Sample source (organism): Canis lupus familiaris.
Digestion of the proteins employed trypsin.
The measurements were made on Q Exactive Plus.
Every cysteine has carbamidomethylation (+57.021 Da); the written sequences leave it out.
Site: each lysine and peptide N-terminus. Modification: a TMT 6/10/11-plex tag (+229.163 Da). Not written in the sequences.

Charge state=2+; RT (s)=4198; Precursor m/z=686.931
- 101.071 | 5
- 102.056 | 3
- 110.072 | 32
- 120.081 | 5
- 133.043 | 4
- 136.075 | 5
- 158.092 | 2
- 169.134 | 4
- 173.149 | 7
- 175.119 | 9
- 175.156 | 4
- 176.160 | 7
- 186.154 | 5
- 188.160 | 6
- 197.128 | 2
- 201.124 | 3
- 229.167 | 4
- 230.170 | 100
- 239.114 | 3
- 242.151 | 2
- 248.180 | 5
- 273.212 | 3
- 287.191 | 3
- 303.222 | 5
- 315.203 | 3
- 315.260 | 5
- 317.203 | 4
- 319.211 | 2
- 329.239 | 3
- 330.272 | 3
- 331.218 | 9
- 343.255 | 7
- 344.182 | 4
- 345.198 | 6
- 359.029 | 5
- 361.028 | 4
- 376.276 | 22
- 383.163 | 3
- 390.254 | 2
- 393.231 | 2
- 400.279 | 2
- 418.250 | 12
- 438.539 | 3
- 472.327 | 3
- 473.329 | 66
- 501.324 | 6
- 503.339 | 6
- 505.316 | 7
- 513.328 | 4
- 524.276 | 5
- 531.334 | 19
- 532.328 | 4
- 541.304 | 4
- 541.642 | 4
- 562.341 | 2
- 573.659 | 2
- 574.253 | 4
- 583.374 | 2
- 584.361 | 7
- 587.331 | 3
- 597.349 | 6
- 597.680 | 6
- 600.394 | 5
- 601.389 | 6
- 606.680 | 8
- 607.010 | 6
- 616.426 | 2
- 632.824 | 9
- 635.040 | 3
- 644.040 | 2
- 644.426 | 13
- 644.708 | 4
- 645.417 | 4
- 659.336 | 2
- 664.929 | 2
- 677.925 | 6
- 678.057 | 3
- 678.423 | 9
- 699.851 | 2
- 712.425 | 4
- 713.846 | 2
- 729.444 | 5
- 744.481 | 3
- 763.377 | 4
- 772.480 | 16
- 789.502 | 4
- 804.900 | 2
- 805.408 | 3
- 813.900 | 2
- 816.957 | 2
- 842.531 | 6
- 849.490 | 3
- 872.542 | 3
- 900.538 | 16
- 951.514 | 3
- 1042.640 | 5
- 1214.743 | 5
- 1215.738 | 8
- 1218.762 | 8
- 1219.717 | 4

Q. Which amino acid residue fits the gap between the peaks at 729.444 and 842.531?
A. Observed 113.087, residue mass 113.084, matched to leucine or isoleucine (L/I).

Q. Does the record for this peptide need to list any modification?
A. Nope.

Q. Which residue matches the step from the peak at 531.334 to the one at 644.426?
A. The difference is 113.092, which corresponds to leucine or isoleucine (L/I), residue mass 113.084.

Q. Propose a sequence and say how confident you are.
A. TSLLQQPK
Match confidence: firm, 99%

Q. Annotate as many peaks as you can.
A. 101.071: Imm-Q, 230.170: cleaved tag, 303.222: a_1, 331.218: b_1, 376.276: y_1, 390.254: a_2, 418.250: b_2, 473.329: y_2, 503.339: a_3, 513.328: b_3-H2O, 531.334: b_3, 583.374: y_3-H2O, 584.361: y_3-NH3, 601.389: y_3, 616.426: a_4, 644.426: b_4, 677.925: p-H2O++, 678.423: p-NH3++, 712.425: y_4-NH3, 729.444: y_4, 744.481: a_5, 772.480: b_5, 842.531: y_5, 872.542: a_6, 900.538: b_6, 1042.640: y_7

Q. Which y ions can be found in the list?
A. y1, y2, y3, y4, y5 and y7.

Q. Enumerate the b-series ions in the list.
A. b1, b2, b3, b4, b5 and b6.

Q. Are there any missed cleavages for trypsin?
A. None were missed.

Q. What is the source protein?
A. Peptidylglycine alpha-amidating monooxygenase (PAM, A0A8C0N7U8), residues 377 to 384.